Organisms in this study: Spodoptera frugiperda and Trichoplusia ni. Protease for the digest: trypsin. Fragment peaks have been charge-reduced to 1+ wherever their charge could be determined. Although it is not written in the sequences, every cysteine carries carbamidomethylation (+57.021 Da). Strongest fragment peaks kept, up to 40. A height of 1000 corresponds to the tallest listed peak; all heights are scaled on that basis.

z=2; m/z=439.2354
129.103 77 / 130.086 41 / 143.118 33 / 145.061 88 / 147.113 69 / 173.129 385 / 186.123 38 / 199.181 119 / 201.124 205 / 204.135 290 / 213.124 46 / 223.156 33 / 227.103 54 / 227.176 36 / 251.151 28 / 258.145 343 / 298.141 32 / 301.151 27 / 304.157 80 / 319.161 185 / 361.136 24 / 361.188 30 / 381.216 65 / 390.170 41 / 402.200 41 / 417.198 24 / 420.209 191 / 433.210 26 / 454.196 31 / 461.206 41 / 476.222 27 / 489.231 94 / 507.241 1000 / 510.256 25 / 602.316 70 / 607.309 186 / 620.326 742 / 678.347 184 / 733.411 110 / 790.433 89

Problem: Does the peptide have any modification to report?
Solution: None to report.

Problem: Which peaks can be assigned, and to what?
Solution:
129.10 y1-H2O
130.09 y1-NH3
145.06 b2
147.11 y1
173.13 IS-CO internal
186.12 y2-H2O
199.18 LI-CO internal
201.12 IS internal
204.14 y2
227.18 LI internal
258.15 b3
301.15 y3-H2O
319.16 y3
361.14 STDG internal
402.20 y4-H2O
417.20 ISTD internal
420.21 y4
489.23 y5-H2O
507.24 y5
602.32 y6-H2O
620.33 y6
733.41 y7
790.43 y8

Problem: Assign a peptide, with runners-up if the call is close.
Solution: SGLISTDGK (99%)

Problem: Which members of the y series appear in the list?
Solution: y1, y2, y3, y4, y5, y6, y7 and y8.

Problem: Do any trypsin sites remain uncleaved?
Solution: Zero missed sites.

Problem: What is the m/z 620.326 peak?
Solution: Ion: y6. m/z: 620.326. Corresponds to the last 6 residues (ISTDGK), charge 1+.

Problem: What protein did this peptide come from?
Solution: Mitochondrial import receptor subunit TOM40 homolog 1 (LOC113497931, A0A7E5VZ30, Trichoplusia ni), residues 13 to 21.